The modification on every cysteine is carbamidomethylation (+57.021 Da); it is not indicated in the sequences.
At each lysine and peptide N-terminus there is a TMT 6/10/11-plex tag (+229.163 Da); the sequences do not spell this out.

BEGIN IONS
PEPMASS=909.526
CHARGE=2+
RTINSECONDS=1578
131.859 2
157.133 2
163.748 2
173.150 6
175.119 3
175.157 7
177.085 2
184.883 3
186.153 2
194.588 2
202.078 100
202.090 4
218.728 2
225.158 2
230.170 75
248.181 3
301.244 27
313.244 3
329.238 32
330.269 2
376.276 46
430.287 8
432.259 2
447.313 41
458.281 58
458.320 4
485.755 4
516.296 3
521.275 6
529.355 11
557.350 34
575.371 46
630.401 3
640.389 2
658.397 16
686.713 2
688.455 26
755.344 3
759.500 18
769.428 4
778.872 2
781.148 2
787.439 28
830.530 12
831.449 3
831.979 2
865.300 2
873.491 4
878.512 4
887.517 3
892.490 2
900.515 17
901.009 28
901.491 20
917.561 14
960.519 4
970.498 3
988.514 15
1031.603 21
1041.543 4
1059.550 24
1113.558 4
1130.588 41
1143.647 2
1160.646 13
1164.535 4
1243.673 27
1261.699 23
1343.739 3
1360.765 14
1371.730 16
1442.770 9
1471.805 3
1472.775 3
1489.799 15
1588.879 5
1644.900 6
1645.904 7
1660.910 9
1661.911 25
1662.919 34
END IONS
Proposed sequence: unknown
Neutral mass: 1817.037 Da

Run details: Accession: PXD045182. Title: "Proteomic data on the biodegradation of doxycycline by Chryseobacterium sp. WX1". Taxon: Chryseobacterium sp. P567. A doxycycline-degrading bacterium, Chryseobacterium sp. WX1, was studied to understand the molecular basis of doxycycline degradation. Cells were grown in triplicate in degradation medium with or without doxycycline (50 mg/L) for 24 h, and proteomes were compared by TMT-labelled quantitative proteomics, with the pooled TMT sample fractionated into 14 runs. Cleaved with trypsin. Acquisition: HCD on Orbitrap Exploris 480.